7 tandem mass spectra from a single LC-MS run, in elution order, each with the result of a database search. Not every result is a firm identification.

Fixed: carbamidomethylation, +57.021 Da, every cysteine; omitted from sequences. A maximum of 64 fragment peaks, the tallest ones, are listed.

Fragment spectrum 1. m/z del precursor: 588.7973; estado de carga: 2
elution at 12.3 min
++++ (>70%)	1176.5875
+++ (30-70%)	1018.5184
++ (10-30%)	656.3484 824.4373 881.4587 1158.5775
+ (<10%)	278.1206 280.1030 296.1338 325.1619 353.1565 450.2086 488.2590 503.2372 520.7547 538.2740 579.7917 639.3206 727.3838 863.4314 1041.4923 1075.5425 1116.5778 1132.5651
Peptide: TGHGPAPAGGGAAR
P(correct): 99%
Could also be: -
Calculated mass: 1175.5796 Da; Explained intensity: 87%; Neutral mass: 1175.580 Da
Interpreted peaks: 296.1338 is b3; 325.1619 is a4; 353.1565 is b4; 450.2086 is b5; 488.2590 is y6; 503.2372 is b6-H2O; 538.2740 is y13++; 579.7917 is prec-H2O++; 639.3206 is y8-NH3; 656.3484 is y8; 727.3838 is y9; 824.4373 is y10; 881.4587 is y11; 1018.5184 is y12; 1075.5425 is y13; 1176.5875 is prec

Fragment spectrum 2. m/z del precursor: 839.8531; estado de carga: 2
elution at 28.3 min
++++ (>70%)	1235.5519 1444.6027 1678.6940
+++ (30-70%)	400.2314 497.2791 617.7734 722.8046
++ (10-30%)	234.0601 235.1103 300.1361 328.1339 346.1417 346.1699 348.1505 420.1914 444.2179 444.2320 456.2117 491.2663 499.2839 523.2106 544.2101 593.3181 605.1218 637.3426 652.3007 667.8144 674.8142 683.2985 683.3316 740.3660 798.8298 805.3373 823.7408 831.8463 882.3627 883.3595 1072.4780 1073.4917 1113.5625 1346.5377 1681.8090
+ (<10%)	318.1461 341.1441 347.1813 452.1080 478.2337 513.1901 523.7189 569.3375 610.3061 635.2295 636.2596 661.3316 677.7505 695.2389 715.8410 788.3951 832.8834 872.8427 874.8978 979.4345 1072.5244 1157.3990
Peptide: AYVGGADYN(deam)DSQFDR
P(correct): 25%
Could also be: -
Neutral mass: 1677.692 Da
Interpreted peaks: 235.1103 is b2; 420.1914 is y3-NH3; 523.2106 is y8++; 652.3007 is y5; 722.8046 is y13++; 882.3627 is y7; 1444.6027 is y13; 1678.6940 is prec

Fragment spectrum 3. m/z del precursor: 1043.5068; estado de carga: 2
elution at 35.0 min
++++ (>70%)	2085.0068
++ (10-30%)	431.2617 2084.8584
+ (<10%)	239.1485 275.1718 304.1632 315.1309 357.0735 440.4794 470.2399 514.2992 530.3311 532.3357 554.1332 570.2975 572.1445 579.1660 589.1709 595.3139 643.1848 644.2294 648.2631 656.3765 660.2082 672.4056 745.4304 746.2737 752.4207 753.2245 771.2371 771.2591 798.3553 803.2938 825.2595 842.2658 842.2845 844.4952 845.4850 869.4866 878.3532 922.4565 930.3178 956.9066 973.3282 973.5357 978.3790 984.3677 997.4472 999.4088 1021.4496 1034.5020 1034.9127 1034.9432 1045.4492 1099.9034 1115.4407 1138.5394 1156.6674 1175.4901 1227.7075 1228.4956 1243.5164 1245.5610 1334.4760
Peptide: QDN(deam)DDAQAAALQTAAAVGVQK
P(correct): 85%
Could also be: -
Calculated mass: 2084.9974 Da; Explained intensity: 22%; Neutral mass: 2084.999 Da
Interpreted peaks: 275.1718 is y2; 315.1309 is int DAQ; 431.2617 is y4; 530.3311 is y5; 572.1445 is b5-NH3; 589.1709 is b5; 643.1848 is b6-NH3; 660.2082 is b6; 672.4056 is y7; 771.2371 is b7-NH3; 842.2845 is b8-NH3; 844.4952 is y9; 1034.5020 is prec-H2O++; 1156.6674 is y12; 1227.7075 is y13

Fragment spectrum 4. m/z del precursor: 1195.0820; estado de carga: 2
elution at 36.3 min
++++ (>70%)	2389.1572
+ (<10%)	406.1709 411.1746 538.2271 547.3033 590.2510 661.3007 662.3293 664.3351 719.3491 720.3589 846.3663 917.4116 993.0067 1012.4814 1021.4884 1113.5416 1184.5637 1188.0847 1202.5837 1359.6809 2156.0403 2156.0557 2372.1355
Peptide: YANGPSAGQAITAPGSLNGN(deam)GLAMR
P(correct): 90%
Could also be: -
Calculated mass: 2388.1492 Da; Explained intensity: 83%; Neutral mass: 2388.149 Da
Interpreted peaks: 406.1709 is b4; 547.3033 is y5; 590.2510 is b6; 661.3007 is b7; 662.3293 is y6; 719.3491 is y7; 846.3663 is b9; 917.4116 is b10; 1012.4814 is b11-H2O; 1113.5416 is y24++; 1184.5637 is b13-H2O; 1202.5837 is b13; 1359.6809 is y14; 2389.1572 is prec

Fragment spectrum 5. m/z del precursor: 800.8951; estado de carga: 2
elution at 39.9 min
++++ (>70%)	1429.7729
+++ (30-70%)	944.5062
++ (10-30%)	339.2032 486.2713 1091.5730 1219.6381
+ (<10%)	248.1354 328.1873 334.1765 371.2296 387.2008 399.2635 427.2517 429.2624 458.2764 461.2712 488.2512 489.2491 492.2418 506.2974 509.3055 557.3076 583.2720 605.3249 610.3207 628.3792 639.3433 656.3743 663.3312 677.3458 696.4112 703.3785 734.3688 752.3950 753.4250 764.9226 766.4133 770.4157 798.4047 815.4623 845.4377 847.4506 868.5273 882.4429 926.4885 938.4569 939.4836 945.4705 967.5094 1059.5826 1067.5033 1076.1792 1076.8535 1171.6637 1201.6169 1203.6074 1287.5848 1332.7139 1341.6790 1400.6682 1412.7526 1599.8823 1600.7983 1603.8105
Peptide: SLIGYQ(deam)GEFLTDTR
P(correct): 90%
Could also be: -
Calculated mass: 1599.7781 Da; Explained intensity: 10%; Neutral mass: 1599.776 Da
Interpreted peaks: 371.2296 is b4; 492.2418 is y4; 605.3249 is y5; 663.3312 is b6; 752.3950 is y6; 938.4569 is y8; 1067.5033 is y9; 1287.5848 is y11; 1400.6682 is y12

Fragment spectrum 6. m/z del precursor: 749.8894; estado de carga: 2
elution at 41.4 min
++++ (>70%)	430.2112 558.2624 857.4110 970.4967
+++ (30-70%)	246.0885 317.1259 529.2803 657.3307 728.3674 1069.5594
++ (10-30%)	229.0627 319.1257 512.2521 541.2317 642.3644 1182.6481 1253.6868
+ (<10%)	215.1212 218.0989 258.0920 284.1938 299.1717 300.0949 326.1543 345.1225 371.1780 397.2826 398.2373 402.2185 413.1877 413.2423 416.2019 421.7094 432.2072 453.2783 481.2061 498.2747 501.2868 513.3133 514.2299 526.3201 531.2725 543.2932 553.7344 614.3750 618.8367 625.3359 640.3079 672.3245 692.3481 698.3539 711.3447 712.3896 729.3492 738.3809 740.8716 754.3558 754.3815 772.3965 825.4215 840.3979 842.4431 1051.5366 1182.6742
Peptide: NMALVLEAVAS(-h2o)NER
P(correct): 60%
Could also be: NMALVLEAVASNE(-h2o)R (25%)
Neutral mass: 1497.764 Da
Interpreted peaks (best match): 229.0627 is b2-NH3; 246.0885 is b2; 317.1259 is b3; 397.2826 is int ALVL; 402.2185 is a4; 413.1877 is b4-NH3; 413.2423 is int VLEA; 430.2112 is b4; 501.2868 is a5; 512.2521 is b5-NH3; 529.2803 is b5; 541.2317 is y5-NH3; 558.2624 is y5; 618.8367 is y12-NH3++; 625.3359 is b6-NH3; 640.3079 is y6-NH3; 642.3644 is b6; 657.3307 is y6; 711.3447 is y7-NH3; 728.3674 is y7; 754.3815 is b7-NH3; 825.4215 is b8-NH3; 842.4431 is b8; 857.4110 is y8; 970.4967 is y9; 1069.5594 is y10; 1182.6481 is y11; 1253.6868 is y12

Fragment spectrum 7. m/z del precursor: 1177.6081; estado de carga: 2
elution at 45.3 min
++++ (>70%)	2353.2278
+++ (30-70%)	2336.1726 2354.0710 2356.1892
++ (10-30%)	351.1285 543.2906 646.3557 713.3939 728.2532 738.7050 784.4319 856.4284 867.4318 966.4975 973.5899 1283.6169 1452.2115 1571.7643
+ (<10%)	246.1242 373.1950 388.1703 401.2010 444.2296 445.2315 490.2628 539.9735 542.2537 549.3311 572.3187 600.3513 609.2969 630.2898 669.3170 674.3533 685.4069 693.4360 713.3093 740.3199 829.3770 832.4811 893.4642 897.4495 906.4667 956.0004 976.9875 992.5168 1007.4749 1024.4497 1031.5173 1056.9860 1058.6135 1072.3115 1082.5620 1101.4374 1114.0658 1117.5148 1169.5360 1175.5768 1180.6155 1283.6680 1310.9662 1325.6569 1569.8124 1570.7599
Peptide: CIVAVGIAPN(deam)NDGLEALGVSLDR
P(correct): 30%
Could also be: CIVAVGIAPNN(deam)DGLEALGVSLDR (25%)
Neutral mass: 2353.202 Da
Interpreted peaks (best match): 246.1242 is a2; 373.1950 is b3; 444.2296 is b4; 490.2628 is y4; 543.2906 is b5; 646.3557 is y6; 685.4069 is a7; 713.3939 is b7; 784.4319 is b8; 897.4495 is y18-H2O++; 906.4667 is y18++; 956.0004 is y19++; 1570.7599 is y15; 1571.7643 is y15 13C

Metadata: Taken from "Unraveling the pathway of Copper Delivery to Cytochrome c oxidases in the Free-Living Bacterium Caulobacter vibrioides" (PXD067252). The material is from Caulobacter vibrioides NA1000. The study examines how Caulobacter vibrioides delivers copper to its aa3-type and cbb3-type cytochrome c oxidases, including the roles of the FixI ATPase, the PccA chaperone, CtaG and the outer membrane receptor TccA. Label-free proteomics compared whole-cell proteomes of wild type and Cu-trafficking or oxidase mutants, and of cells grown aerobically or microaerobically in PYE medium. The sample: strain: NA1000; material: whole cells. Protein cleavage by trypsin. Instrument used: timsTOF Pro.